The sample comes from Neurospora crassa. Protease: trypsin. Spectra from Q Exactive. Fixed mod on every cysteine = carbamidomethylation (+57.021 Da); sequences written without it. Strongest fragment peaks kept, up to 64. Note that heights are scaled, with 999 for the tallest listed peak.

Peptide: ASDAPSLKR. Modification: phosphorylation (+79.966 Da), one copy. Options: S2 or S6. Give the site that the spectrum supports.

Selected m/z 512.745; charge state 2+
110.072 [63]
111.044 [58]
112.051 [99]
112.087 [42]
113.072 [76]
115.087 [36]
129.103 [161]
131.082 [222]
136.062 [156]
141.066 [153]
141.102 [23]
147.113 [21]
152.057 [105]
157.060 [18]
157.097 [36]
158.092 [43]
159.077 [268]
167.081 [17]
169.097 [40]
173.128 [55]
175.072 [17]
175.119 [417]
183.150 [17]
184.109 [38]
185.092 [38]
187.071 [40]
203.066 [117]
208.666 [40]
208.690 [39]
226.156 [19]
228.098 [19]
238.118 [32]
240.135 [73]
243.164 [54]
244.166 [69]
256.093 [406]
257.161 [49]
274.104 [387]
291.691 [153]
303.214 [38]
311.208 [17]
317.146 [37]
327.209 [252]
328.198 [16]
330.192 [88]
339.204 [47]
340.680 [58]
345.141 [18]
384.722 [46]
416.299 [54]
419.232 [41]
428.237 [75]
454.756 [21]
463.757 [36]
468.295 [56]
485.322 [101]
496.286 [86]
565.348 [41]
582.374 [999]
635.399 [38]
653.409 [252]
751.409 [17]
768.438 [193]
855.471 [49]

The modified site is S6, giving ASDAPS(+79.97)LKR. Checked against b2 at 159.077, b3 at 274.104 and y5(2+) at 340.680: S6 fits, no fit for S2.

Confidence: very strong
Fragment assignments: R-17 immonium (112.087), a2 (131.082), b2-18 (141.066), internal AP-28 (141.102), y1-17 (158.092), b2 (159.077), internal AP (169.097), internal SD-28 (175.072), y1 (175.119), internal DA (187.071), internal SD (203.066), y4-98(2+) (243.164), b3-18 (256.093), b3 (274.104), y5-98(2+) (291.691), y2 (303.214), a4 (317.146), y6-98(2+) (327.209), y5(2+) (340.680), b4 (345.141), y7-98(2+) (384.722), y3 (416.299), y8-98(2+) (428.237), prec-98(2+) (463.757), y4-98 (485.322), y5-98 (582.374), y6-98 (653.409), y7-98 (768.438), y8-98 (855.471)